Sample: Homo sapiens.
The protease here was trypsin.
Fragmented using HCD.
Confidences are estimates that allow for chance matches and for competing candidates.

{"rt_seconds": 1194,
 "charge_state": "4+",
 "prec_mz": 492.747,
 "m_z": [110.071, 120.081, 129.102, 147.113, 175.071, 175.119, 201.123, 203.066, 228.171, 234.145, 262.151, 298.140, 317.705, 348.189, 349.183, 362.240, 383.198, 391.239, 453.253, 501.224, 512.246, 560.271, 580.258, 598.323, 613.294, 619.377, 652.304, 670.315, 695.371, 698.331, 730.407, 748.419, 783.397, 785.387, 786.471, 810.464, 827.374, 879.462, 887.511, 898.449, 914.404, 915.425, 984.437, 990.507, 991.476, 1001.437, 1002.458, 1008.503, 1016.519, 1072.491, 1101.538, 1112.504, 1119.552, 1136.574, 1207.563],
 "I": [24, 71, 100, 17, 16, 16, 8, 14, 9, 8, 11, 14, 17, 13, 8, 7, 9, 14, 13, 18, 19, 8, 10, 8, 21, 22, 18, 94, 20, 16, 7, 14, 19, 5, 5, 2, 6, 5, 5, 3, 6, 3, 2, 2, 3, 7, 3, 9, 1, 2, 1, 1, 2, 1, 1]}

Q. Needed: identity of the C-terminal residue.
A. The residue is arginine (R).

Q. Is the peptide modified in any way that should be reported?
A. No, nothing to report.

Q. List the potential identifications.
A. {"RKYTLFSASSEGQNHSR": 0.99}

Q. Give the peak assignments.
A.
175.119: y1+
262.151: y2+
698.331: y6+
827.374: y7+
914.404: y8+
1001.437: y9+
501.224: y9++
580.258: y11++
785.387: b14++
348.189: internal LFS
110.071: imm(H)
120.081: imm(F)

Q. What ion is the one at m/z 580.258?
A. The signal at m/z 580.258 is annotated y11++: the last 11 residues (SASSEGQNHSR), charge 2+.

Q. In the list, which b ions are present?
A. b14.